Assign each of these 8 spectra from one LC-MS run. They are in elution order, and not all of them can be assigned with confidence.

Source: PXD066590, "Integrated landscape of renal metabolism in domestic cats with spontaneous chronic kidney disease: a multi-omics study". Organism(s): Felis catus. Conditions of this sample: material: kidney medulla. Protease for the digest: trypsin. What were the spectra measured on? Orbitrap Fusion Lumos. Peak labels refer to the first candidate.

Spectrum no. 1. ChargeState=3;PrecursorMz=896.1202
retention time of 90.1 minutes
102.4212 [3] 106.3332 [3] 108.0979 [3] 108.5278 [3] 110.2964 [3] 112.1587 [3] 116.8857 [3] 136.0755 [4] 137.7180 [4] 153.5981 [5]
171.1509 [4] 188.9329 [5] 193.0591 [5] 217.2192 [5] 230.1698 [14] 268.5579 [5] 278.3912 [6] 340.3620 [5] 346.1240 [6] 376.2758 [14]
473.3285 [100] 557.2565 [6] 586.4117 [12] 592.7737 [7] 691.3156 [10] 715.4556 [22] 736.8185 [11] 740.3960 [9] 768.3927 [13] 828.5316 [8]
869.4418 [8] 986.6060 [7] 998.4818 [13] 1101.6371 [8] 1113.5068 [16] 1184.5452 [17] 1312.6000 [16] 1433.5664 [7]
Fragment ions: 473.33 = y2+; 715.46 = y4+; 1184.55 = b8+; 1113.51 = b7+; 1312.60 = b9+; 376.28 = y1+; 230.17 = tag ion; 768.39 = b4+; 998.48 = b6+; 586.41 = y3+; 736.82 = b10++; 740.40 = a4+; 828.53 = y5+; 869.44 = b5+; 1101.64 = y8+; 592.77 = b8++; 986.61 = y7+; 557.26 = b7++; 346.12 = int(TED); 136.08 = imm Y
Peptide call: K(tmt)C(cam)SYTEDAQC(cam)IDGTIEIPK(tmt), 0.98
PTMs: a TMT 6/10/11-plex tag on K1, carbamidomethylation on C2, carbamidomethylation on C10 and a TMT 6/10/11-plex tag on K19
Chemical formula: C109[13C]8H190N26[15N]2O39S2

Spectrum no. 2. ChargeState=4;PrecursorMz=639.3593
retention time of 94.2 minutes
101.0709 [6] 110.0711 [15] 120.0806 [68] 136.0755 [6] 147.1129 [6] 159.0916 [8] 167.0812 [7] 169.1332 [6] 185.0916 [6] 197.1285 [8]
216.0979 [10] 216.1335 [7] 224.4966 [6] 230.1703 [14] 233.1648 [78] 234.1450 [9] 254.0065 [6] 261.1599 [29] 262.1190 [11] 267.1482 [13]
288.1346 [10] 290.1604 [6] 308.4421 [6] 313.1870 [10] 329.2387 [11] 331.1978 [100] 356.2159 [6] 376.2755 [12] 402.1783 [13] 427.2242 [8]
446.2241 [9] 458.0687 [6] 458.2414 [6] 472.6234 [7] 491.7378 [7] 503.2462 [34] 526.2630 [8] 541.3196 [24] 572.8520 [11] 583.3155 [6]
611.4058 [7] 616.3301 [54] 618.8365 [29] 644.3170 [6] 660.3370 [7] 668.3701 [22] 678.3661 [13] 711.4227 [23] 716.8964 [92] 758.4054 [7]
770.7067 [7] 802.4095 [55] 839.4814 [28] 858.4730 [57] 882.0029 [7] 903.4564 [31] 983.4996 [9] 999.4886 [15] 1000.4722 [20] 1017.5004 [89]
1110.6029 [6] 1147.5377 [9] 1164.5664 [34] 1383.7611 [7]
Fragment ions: 716.90 = y14++; 858.47 = y17++; 618.84 = y12++; 839.48 = b6+; 541.32 = b3+; 711.42 = b5+; 668.37 = y13++; 230.17 = tag ion; 329.24 = b1+; 583.32 = y11++; 101.07 = imm Q
Peptide call: (tmt)-VPN(deam)VAQPSVPVAAGPVVRPC(cam)PGR, 0.85
PTMs: a TMT 6/10/11-plex tag on the N-terminus, deamidation on N3 and carbamidomethylation on C20
Chemical formula: C110[13C]4H189N32[15N]O31S

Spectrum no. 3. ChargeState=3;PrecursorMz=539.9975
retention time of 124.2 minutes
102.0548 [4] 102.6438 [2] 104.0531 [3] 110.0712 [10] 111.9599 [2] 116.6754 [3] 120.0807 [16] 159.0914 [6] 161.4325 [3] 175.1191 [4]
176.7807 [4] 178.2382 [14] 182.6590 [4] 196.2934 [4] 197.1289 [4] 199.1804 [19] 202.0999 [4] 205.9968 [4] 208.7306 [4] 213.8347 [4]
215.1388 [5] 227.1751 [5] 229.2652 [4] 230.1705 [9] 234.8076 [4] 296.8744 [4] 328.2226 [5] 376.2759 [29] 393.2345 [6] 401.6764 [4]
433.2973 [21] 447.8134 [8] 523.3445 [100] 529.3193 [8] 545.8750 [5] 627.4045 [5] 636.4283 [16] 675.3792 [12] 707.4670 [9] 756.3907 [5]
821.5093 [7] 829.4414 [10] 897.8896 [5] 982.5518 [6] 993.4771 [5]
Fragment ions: 523.34 = y2+; 376.28 = y1+; 199.18 = a2+; 636.43 = y3+; 120.08 = imm F; 230.17 = tag ion; 707.47 = y4+; 821.51 = y5+; 982.55 = b10+; 227.18 = b2+; 328.22 = b3+; 215.14 = int(IT); 197.13 = int(IT-H2O)
Peptide call: IITLTGPTNAIFK(tmt), 0.99
PTMs: a TMT 6/10/11-plex tag on K13
Chemical formula: C73[13C]4H129N16[15N]O20

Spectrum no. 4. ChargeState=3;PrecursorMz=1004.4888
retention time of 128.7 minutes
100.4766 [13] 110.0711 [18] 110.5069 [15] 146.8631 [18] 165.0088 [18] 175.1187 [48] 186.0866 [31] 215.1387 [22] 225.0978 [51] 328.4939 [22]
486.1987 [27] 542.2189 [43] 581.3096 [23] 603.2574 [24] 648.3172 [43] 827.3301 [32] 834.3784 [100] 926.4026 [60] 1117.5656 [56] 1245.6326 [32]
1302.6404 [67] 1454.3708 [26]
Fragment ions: 834.38 = y7+; 1302.64 = y12+; 926.40 = b9+; 1117.57 = y10+; 225.10 = b2+; 175.12 = y1+; 648.32 = y5+; 542.22 = b5+; 827.33 = b8+; 1245.63 = y11+; 186.09 = int(GQ); 215.14 = int(LT); 110.07 = imm H
Peptide call: SHSTEPGMVLTLGQGDVGQLGLGENVMER, 0.90
PTMs: none
Chemical formula: C125H207N37O45S2

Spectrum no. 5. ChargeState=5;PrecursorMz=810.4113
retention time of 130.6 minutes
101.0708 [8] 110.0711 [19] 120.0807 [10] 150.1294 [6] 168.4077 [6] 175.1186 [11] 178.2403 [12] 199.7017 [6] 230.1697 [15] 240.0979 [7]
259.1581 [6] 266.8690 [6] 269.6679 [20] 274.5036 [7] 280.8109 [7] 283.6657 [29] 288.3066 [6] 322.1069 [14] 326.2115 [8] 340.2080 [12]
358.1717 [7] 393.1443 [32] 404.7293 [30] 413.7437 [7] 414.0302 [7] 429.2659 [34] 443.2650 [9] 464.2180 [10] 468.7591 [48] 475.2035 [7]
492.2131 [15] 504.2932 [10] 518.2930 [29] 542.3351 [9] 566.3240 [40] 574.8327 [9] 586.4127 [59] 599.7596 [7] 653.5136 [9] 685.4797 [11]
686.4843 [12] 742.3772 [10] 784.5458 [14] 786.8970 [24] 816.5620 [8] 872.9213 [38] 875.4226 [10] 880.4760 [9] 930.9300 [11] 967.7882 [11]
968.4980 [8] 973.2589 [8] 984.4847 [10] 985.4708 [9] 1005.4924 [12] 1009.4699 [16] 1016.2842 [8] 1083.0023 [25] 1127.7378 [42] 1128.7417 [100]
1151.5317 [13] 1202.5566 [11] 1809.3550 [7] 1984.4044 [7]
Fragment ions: 468.76 = b6++; 566.32 = b3+; 872.92 = y12++; 429.27 = b2+; 404.73 = b5++; 518.29 = b7++; 283.67 = b3++; 1083.00 = y16++; 786.90 = y10++; 110.07 = imm H; 1009.47 = y15++; 230.17 = tag ion; 1151.53 = y17++; 340.21 = b4++; 175.12 = y1+; 742.38 = y5+; 120.08 = imm F; 574.83 = b8++; 101.07 = imm Q; 599.76 = y9-NH3++; 358.17 = int(QQT)
Peptide call: (tmt)-AQHLEQVLLQQQTHFGTN(deam)GDK(tmt)C(cam)PSEFC(cam)LFR, 0.90
PTMs: a TMT 6/10/11-plex tag on the N-terminus, deamidation on N18, a TMT 6/10/11-plex tag on K21, carbamidomethylation on C22 and carbamidomethylation on C27
Chemical formula: C172[13C]8H277N47[15N]2O53S2

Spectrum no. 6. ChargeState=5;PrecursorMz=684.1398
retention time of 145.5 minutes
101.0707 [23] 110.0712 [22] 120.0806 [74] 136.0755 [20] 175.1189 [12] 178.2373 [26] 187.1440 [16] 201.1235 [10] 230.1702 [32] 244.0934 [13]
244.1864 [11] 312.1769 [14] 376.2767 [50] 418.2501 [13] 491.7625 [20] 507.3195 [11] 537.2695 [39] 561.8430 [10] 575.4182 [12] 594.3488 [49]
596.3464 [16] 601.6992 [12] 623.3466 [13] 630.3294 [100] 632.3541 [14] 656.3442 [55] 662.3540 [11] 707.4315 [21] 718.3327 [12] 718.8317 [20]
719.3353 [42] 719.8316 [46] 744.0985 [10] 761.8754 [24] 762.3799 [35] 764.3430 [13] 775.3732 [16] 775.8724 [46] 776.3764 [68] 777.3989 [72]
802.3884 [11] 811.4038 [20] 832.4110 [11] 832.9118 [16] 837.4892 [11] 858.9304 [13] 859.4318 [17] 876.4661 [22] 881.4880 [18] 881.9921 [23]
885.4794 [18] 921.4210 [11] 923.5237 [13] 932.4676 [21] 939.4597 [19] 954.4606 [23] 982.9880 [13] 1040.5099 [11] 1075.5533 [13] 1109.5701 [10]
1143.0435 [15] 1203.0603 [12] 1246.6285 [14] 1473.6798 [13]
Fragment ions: 630.33 = b4+; 120.08 = imm F; 777.40 = b5+; 230.17 = tag ion; 101.07 = imm Q; 110.07 = imm H; 876.47 = b6+; 932.47 = y15++; 811.40 = y6+; 136.08 = imm Y; 939.46 = y7+; 859.43 = y14++ isotope; 1246.63 = y10+; 312.18 = y2+; 418.25 = b2+; 858.93 = y14++; 982.99 = y16++; 175.12 = y1+; 802.39 = y13++; 1040.51 = y17++; 1109.57 = y9+
Peptide call: (tmt)-STPDFVQQGFDTFLGHYHAVQQELEHR selected as M+1, 0.99
PTMs: a TMT 6/10/11-plex tag on the N-terminus
Chemical formula: C151[13C]4H224N41[15N]O46

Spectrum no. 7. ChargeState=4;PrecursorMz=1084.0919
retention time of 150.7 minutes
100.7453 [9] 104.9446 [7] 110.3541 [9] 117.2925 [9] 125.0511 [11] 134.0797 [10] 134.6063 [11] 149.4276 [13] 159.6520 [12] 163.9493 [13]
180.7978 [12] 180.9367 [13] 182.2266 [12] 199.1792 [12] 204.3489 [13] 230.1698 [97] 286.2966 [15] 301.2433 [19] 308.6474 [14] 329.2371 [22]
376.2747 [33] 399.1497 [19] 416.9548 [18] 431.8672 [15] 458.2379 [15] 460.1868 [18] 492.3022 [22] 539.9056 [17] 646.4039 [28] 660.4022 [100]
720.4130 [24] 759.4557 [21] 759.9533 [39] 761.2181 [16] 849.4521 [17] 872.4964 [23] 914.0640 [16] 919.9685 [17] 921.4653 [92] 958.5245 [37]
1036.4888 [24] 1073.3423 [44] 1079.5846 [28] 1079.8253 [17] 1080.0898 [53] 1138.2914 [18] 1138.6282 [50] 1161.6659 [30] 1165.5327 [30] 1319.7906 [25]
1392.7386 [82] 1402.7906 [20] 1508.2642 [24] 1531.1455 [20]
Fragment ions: 660.40 = b7++; 230.17 = tag ion; 921.47 = y6+; 1080.09 = y14-NH3++; 1138.63 = b23+++ isotope; 958.52 = b13++; 376.27 = y1+; 1165.53 = y8+; 1079.58 = b15++; 1319.79 = b7+; 1036.49 = y7+; 720.41 = b4+; 872.50 = b11++; 329.24 = b1+; 492.30 = b2+; 759.46 = b9++; 399.15 = int(PEGD); 301.24 = a1+; 1138.29 = b23+++; 1079.83 = parent-NH3++++; 849.45 = b5+
Peptide call: (tmt)-VYVEELK(tmt)PTPEGDLEILLQK(tmt)WEN(deam)GEC(cam)AQK(tmt), 0.90
PTMs: a TMT 6/10/11-plex tag on the N-terminus, a TMT 6/10/11-plex tag on K7, a TMT 6/10/11-plex tag on K20, deamidation on N23, carbamidomethylation on C26 and a TMT 6/10/11-plex tag on K29
Chemical formula: C184[13C]16H318N40[15N]4O59S

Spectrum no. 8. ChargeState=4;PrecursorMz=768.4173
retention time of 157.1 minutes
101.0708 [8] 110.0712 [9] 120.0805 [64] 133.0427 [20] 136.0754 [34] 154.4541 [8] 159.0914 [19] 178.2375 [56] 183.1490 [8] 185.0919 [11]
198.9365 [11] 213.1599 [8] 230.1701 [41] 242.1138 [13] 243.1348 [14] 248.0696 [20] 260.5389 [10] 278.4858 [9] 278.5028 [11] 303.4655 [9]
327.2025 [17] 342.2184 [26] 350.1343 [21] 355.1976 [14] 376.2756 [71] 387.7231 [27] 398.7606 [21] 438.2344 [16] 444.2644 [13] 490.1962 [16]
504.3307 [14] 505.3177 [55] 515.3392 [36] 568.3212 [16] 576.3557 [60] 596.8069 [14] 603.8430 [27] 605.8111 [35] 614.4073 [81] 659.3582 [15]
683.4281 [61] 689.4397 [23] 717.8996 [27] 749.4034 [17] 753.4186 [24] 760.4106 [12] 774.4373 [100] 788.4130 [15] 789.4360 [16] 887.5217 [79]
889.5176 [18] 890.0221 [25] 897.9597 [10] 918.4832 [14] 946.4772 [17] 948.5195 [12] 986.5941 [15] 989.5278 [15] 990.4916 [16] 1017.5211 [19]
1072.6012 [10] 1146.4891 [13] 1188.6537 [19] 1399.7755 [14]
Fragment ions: 376.28 = y1+; 120.08 = imm F; 230.17 = tag ion; 136.08 = imm Y; 603.84 = b12++; 717.90 = b14++; 753.42 = b15++; 133.04 = imm C(cam); 568.32 = b11++; 990.49 = y5+; 504.33 = y2+; 948.52 = b19++; 110.07 = imm H; 101.07 = imm Q
Peptide call: (tmt)-GATGHLLGAAGAVEAAFTALAC(cam)YYQK(tmt) selected as M+1, 0.70